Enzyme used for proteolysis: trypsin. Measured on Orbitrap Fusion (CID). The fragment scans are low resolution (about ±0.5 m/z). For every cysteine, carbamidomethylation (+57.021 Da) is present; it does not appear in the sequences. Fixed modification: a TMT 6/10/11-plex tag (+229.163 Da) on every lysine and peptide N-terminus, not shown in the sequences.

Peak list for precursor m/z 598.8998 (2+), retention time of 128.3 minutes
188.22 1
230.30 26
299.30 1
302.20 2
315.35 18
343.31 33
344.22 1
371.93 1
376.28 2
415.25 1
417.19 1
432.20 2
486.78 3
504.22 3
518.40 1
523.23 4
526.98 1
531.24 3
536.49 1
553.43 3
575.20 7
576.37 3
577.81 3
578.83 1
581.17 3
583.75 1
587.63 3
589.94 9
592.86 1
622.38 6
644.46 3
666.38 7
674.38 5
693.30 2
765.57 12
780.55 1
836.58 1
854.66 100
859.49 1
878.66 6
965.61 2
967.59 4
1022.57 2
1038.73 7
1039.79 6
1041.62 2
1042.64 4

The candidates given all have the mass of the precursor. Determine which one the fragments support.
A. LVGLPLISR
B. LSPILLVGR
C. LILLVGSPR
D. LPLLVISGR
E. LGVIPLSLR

Answer: D

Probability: 99%
Annotation: y5 (531.24); y6 +L (644.46); y8 +PL (854.66); b1 +L (343.31); b3 +PL (553.43); b4 +L (666.38); b5 +V (765.57); b6 +I (878.66); b7 +S (965.61); b8 +G (1022.57); y3-NH3 (302.20); a1 (315.35); p-H2O++ (589.94)